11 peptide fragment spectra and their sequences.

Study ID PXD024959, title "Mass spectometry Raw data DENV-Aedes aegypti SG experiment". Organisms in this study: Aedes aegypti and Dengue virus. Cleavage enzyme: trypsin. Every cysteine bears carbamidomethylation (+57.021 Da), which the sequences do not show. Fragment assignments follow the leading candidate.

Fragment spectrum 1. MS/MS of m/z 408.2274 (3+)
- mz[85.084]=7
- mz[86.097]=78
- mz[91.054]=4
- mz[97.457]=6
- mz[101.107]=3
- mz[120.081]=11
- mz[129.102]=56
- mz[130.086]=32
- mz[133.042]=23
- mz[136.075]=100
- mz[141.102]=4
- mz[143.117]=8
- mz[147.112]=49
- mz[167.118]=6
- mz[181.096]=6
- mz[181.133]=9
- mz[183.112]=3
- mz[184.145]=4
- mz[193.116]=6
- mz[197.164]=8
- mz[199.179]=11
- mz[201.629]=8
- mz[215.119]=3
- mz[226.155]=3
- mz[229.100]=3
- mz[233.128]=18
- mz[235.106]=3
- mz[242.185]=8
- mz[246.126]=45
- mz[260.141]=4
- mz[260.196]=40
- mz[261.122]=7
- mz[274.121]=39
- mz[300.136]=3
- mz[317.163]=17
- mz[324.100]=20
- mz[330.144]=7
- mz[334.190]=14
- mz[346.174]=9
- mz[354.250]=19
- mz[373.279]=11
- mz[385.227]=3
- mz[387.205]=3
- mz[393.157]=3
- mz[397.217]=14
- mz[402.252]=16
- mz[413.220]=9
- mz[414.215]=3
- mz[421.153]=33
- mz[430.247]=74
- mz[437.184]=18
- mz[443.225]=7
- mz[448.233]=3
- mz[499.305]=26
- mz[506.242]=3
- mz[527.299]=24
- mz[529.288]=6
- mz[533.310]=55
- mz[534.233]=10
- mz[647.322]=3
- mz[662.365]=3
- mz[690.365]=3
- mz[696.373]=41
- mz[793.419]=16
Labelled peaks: 86.097 L/I immonium; 101.107 a1; 129.102 y1-18; 130.086 y1-17; 133.042 C(cam) immonium; 136.075 Y immonium; 147.112 y1; 233.128 int PY-28; 242.185 y2-18; 246.126 int CI-28; 260.141 b2; 260.196 y2; 261.122 int PY; 274.121 int CI; 300.136 b3-17; 317.163 b3; 324.100 int YC; 373.279 y3; 387.205 int CII; 397.217 y6^2; 402.252 a4; 413.220 b4-17; 421.153 int PYC; 430.247 b4; 437.184 int YCI; 499.305 a5; 527.299 b5; 533.310 y4; 534.233 int IPYC; 647.322 int PYCII; 662.365 a6; 690.365 b6; 696.373 y5; 793.419 y6
Ranked matches: {"KMGIPYCIIK": "near certain"}
Modified residues: only the fixed ones; Matched intensity: 83%; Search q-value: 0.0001

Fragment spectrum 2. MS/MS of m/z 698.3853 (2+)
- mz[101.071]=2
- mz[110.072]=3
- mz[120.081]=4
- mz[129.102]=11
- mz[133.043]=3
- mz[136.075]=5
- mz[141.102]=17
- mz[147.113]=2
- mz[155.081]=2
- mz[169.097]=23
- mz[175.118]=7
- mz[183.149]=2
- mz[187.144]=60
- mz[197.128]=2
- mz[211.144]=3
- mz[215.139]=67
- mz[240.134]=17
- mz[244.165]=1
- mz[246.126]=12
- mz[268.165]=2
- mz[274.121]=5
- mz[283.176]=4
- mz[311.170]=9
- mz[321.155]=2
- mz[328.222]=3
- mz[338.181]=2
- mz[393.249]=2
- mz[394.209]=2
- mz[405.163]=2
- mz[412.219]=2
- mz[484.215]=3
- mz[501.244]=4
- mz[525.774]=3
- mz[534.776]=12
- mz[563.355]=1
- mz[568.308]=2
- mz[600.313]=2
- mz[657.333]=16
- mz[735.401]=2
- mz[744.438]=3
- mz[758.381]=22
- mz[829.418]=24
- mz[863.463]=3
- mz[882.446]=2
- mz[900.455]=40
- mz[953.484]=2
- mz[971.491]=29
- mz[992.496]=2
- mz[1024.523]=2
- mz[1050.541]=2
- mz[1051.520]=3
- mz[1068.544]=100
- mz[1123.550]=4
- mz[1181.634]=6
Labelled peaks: 136.075 Y immonium; 141.102 int PA-28; 169.097 int PA; 175.118 y1; 183.149 int LP-28; 187.144 a2; 197.128 b2-18; 211.144 int LP; 215.139 b2; 240.134 int PAA; 311.170 int PAAA; 321.155 y2-17; 328.222 b3; 338.181 y2; 412.219 int PAAAT; 484.215 y3-17; 501.244 y3; 525.774 y10-18^2; 534.776 y10^2; 600.313 y4; 657.333 y5; 758.381 y6; 829.418 y7; 882.446 y8-18; 900.455 y8; 953.484 y9-18; 971.491 y9; 1050.541 y10-18; 1051.520 y10-17; 1068.544 y10; 1181.634 y11
Ranked matches: {"TLLPAAATGVYYR": "near certain"}
Modified residues: none; Matched intensity: 86%; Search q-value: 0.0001

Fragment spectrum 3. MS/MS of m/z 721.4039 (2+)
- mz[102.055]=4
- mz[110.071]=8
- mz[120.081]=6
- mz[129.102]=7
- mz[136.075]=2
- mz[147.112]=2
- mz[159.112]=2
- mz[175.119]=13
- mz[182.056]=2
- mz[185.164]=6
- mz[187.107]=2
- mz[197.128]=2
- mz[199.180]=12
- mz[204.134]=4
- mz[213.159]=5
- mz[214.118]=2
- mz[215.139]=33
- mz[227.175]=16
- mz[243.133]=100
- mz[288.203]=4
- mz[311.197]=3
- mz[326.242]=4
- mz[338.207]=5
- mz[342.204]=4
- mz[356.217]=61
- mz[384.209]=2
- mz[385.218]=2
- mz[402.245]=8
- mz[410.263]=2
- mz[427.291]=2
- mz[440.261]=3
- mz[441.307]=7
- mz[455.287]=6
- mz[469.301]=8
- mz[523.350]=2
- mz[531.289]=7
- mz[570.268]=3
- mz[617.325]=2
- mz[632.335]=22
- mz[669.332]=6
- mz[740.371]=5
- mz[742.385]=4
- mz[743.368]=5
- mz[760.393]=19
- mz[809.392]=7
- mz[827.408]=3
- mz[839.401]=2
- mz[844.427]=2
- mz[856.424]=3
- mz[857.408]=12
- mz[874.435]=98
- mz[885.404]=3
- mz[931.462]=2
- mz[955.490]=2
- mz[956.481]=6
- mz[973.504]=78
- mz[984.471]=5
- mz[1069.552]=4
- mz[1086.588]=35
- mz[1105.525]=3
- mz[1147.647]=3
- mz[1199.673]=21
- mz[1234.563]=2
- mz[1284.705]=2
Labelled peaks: 102.055 E immonium; 175.119 y1; 185.164 int LV-28; 199.180 int LL-28; 213.159 int LV; 214.118 int VN; 215.139 a2; 227.175 int LL; 243.133 b2; 288.203 y2; 326.242 int LLV; 338.207 b3-18; 356.217 b3; 385.218 y3-17; 402.245 y3; 441.307 a4; 455.287 int ELLV; 469.301 b4; 531.289 y4; 632.335 y5; 742.385 y6-18; 743.368 y6-17; 760.393 y6; 856.424 y7-18; 857.408 y7-17; 874.435 y7; 955.490 y8-18; 956.481 y8-17; 973.504 y8; 1069.552 y9-17; 1086.588 y9; 1199.673 y10
Ranked matches: {"LELLVNQTENLR": "near certain"}
Modified residues: none; Matched intensity: 85%; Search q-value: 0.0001

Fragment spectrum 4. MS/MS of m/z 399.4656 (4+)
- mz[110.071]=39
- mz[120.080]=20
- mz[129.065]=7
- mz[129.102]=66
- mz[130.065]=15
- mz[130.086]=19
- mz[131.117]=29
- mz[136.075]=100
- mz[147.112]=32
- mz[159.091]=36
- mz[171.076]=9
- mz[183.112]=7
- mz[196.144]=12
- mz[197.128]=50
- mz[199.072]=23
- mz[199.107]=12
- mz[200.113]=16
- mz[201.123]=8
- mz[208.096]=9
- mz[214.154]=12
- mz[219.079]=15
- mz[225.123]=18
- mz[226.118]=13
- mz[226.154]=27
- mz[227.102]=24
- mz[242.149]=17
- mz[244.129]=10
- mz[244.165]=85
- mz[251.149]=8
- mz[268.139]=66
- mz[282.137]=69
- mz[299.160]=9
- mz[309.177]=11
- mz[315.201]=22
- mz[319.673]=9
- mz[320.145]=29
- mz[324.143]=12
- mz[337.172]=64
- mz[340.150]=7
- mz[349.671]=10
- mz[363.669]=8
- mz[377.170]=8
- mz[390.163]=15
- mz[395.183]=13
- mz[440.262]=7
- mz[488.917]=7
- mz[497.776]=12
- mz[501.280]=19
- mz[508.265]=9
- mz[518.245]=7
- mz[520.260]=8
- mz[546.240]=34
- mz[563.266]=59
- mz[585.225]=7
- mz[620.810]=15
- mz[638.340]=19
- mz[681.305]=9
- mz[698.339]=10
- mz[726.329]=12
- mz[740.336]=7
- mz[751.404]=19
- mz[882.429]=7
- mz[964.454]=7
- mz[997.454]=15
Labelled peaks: 110.071 H immonium; 129.102 y1-18; 130.086 y1-17; 147.112 y1; 159.091 W immonium; 214.154 a2; 225.123 b2-17; 226.154 y2-18; 242.149 b2; 244.165 y2; 315.201 y3; 319.673 y5^2; 395.183 int HWA; 440.262 y7^2; 497.776 y8^2; 501.280 y4; 508.265 int IHWA; 620.810 y10^2; 638.340 y5
Ranked matches: {"LQLDMDKIHWAPK": "near certain"}
Modified residues: none; Matched intensity: 34%; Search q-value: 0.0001

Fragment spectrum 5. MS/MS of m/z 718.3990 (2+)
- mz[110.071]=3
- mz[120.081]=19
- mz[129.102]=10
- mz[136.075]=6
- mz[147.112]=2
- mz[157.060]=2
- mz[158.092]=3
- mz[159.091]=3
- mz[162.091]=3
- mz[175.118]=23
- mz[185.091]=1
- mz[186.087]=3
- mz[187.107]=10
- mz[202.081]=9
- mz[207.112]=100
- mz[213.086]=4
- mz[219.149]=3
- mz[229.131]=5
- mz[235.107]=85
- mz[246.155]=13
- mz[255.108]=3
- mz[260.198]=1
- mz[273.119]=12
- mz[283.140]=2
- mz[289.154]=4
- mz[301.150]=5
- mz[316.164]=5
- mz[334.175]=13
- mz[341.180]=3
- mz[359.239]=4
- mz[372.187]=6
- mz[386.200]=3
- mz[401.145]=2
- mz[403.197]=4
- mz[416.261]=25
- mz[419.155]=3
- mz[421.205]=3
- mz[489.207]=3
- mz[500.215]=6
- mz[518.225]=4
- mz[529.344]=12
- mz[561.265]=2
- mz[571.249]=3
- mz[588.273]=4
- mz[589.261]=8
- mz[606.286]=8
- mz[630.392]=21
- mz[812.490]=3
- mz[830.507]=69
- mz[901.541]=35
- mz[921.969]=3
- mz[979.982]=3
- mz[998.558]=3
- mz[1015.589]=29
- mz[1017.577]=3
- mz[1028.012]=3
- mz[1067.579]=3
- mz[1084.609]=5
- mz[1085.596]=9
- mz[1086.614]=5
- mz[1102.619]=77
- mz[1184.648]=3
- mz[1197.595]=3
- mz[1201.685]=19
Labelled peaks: 120.081 F immonium; 158.092 y1-17; 175.118 y1; 186.087 int NA; 187.107 int VS; 202.081 int SN; 207.112 a2; 229.131 y2-17; 235.107 b2; 246.155 y2; 255.108 int SNA-18; 273.119 int SNA; 283.140 int VSN-18; 301.150 int VSN; 316.164 b3-18; 334.175 b3; 359.239 y3; 372.187 int VSNA; 386.200 int SNAL; 403.197 b4-18; 416.261 y4; 421.205 b4; 518.225 b5-17; 529.344 y5; 588.273 b6-18; 589.261 b6-17; 606.286 b6; 630.392 y6; 812.490 y8-18; 830.507 y8; 901.541 y9; 998.558 y10-17; 1015.589 y10; 1084.609 y11-18; 1085.596 y11-17; 1102.619 y11; 1201.685 y12
Ranked matches: {"SFVSNALSTLGIAR": "near certain"}
Modified residues: none; Matched intensity: 88%; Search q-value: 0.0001

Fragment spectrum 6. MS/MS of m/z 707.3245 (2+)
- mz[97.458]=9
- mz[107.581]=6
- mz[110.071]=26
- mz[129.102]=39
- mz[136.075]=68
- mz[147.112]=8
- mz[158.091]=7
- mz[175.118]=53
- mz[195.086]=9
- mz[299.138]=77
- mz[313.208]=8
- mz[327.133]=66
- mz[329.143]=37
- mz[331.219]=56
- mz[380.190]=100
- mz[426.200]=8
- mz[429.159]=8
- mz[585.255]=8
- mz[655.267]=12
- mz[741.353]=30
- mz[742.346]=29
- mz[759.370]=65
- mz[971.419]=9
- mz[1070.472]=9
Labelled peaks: 136.075 Y immonium; 158.091 y1-17; 175.118 y1; 299.138 a2; 313.208 y2-18; 327.133 b2; 329.143 int VGGD; 331.219 y2; 380.190 y6^2; 426.200 b3; 429.159 int DPES; 655.267 b6; 742.346 y6-17; 759.370 y6; 971.419 y9-17; 1070.472 y10-17
Ranked matches: {"YYVGGDPESDRR": "very likely"}
Modified residues: none; Matched intensity: 82%; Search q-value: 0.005

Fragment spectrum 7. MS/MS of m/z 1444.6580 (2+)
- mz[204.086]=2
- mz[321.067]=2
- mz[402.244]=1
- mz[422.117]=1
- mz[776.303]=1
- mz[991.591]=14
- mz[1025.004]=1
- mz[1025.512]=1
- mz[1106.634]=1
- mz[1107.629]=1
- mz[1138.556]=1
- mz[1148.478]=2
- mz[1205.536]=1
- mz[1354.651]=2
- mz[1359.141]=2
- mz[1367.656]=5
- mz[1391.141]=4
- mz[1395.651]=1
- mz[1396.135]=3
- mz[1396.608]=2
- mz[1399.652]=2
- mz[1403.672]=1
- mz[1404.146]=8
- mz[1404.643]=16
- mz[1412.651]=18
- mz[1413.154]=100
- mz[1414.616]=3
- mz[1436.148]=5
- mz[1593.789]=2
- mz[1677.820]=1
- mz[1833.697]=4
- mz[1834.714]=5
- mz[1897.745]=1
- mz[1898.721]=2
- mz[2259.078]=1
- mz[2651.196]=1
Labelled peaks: 321.067 b2; 402.244 y3; 422.117 b3; 776.303 b6; 991.591 y8; 1148.478 b9; 1412.651 p-64^2; 1436.148 p-17^2; 1593.789 y13
Ranked matches: {"CCTKPESERM[Oxidation]PCTEDYLSLILNR": "very likely"}
Modified residues: oxidation on M10; Matched intensity: 21%; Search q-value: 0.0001

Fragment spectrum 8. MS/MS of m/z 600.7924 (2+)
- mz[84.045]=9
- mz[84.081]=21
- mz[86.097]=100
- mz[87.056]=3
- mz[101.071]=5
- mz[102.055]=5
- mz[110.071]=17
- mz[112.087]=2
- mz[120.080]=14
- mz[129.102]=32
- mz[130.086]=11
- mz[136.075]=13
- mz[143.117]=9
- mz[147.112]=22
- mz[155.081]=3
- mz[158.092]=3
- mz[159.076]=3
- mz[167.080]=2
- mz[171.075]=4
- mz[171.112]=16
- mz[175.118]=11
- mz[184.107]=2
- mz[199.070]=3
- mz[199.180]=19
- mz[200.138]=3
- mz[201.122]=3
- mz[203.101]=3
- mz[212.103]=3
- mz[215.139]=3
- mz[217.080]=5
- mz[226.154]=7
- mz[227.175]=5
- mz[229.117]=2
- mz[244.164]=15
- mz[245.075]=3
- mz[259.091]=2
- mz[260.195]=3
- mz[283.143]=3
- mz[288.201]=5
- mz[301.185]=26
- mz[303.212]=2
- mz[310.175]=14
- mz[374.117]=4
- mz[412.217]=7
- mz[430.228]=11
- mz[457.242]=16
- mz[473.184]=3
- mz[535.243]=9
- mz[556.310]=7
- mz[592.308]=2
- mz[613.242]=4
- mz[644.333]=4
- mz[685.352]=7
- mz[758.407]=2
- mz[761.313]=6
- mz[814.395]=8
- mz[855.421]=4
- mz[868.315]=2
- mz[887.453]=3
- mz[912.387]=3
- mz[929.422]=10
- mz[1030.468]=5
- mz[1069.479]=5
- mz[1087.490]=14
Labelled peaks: 84.045 E-18 immonium; 84.081 K-17 immonium; 86.097 L/I immonium; 102.055 E immonium; 120.080 F immonium; 129.102 y1-18; 130.086 y1-17; 136.075 Y immonium; 143.117 a2; 147.112 y1; 159.076 int GT; 171.112 b2; 199.070 int TD-18; 201.122 int EV-28; 217.080 int TD; 229.117 int EV; 244.164 a3; 245.075 int DE; 259.091 int EE; 310.175 y2; 374.117 int DEE; 457.242 y3; 473.184 int DEEV; 535.243 y9-18^2; 556.310 y4; 685.352 y5; 814.395 y6; 912.387 y7-17; 929.422 y7; 1030.468 y8; 1069.479 y9-18; 1087.490 y9
Ranked matches: {"LGTDEEVFYK": "near certain"}
Modified residues: none; Matched intensity: 69%; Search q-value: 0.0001

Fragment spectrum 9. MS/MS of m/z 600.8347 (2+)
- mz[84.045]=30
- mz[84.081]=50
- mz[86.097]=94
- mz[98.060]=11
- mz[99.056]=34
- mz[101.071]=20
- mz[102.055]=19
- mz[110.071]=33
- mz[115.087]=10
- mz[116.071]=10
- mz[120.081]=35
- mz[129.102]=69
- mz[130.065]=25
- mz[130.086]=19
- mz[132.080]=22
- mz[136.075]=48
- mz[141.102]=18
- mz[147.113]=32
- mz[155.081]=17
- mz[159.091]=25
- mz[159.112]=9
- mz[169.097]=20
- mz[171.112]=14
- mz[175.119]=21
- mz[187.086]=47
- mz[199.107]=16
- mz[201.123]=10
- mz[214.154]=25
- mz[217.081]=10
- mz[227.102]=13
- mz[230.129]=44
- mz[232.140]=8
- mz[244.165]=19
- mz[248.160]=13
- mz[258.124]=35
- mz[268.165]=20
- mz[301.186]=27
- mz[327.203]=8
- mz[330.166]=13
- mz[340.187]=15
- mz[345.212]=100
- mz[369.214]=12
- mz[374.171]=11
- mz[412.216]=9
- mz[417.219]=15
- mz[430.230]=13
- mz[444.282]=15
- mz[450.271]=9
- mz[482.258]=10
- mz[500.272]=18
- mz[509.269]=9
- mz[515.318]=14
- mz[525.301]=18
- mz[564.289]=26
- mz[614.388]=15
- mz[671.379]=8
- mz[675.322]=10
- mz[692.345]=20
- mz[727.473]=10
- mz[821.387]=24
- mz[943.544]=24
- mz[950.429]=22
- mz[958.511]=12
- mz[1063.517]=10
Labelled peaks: 84.045 E-18 immonium; 84.081 K-17 immonium; 86.097 L/I immonium; 102.055 E immonium; 129.102 y1-18; 130.086 y1-17; 147.113 y1; 159.091 W immonium; 230.129 a2; 248.160 y2; 258.124 b2; 268.165 int AVP; 327.203 y3-18; 330.166 int SEL; 345.212 y3; 369.214 int AVPT; 444.282 y4; 515.318 y5; 614.388 y6; 727.473 y7; 943.544 y9
Ranked matches: {"AWSELVAVPTK": "near certain"}
Modified residues: none; Matched intensity: 46%; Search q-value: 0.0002

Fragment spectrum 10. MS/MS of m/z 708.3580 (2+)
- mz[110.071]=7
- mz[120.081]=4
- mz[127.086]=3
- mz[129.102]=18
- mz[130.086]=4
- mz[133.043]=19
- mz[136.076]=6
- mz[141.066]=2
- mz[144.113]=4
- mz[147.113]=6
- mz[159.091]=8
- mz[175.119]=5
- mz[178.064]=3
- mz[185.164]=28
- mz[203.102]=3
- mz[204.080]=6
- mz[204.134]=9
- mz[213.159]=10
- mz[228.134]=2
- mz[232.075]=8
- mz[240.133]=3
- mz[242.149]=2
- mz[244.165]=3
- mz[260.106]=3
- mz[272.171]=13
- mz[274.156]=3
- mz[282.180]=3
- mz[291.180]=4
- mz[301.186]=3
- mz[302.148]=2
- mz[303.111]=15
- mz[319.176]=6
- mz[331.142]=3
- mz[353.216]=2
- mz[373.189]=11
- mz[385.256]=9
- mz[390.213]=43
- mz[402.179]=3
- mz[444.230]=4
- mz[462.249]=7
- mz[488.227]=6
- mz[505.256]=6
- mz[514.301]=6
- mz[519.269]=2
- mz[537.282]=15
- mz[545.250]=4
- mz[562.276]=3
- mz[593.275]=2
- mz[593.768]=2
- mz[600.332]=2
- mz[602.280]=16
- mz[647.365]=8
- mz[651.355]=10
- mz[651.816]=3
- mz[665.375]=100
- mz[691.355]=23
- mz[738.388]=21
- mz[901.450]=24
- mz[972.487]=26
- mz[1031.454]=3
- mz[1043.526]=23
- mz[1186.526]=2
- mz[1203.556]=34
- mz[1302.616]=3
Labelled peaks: 110.071 H immonium; 133.043 C(cam) immonium; 136.076 Y immonium; 175.119 y1; 185.164 a2; 204.080 int CA-28; 213.159 b2; 232.075 int CA; 260.106 int VC; 272.171 y2; 303.111 int CAA; 331.142 int VCA; 373.189 b3; 385.256 y3; 402.179 int VCAA; 444.230 b4; 514.301 y4; 593.275 y10-18^2; 593.768 y10-17^2; 602.280 y10^2; 651.355 y5; 651.816 y11^2; 738.388 y6; 901.450 y7; 972.487 y8; 1031.454 b9; 1043.526 y9; 1186.526 y10-17; 1203.556 y10; 1302.616 y11
Ranked matches: {"IVCAAYSHELPR": "near certain"}
Modified residues: only the fixed ones; Matched intensity: 50%; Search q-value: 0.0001

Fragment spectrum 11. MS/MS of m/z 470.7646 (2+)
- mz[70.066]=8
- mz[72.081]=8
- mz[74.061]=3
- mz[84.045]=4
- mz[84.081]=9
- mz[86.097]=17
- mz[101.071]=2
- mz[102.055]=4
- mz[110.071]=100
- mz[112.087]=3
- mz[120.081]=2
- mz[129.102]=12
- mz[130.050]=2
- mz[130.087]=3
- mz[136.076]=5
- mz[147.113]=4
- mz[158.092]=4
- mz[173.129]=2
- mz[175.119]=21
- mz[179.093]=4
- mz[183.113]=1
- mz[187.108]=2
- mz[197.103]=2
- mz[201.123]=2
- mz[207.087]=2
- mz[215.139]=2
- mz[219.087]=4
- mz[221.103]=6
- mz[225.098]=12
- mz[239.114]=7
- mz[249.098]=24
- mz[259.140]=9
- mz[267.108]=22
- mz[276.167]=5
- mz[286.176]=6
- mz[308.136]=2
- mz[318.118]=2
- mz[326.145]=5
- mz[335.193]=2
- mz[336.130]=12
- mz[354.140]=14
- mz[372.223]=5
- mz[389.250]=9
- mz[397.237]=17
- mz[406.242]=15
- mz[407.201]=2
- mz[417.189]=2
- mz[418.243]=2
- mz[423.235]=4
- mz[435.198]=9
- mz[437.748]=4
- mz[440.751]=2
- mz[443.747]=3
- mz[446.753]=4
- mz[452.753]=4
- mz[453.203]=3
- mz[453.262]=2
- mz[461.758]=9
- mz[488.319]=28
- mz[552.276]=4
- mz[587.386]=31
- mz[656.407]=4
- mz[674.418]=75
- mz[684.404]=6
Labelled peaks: 72.081 V immonium; 74.061 T immonium; 86.097 L/I immonium; 102.055 a1; 110.071 H immonium; 112.087 R-17 immonium; 130.050 b1; 158.092 y1-17; 175.119 y1; 187.108 int SV; 197.103 int HS-28; 207.087 int HS-18; 215.139 int IT; 225.098 int HS; 239.114 a2; 249.098 b2-18; 259.140 y2-17; 267.108 b2; 276.167 y2; 286.176 int SVV; 326.145 a3; 336.130 b3-18; 354.140 b3; 372.223 y3-17; 389.250 y3; 397.237 y7-18^2; 406.242 y7^2; 423.235 int HSVV; 435.198 b4-18; 461.758 p-18^2; 488.319 y4; 552.276 b5; 587.386 y5; 656.407 y6-18; 674.418 y6
Ranked matches: {"[Acetyl]-SHSVVITR": "near certain"}
Modified residues: acetylation on the N-terminus; Matched intensity: 82%; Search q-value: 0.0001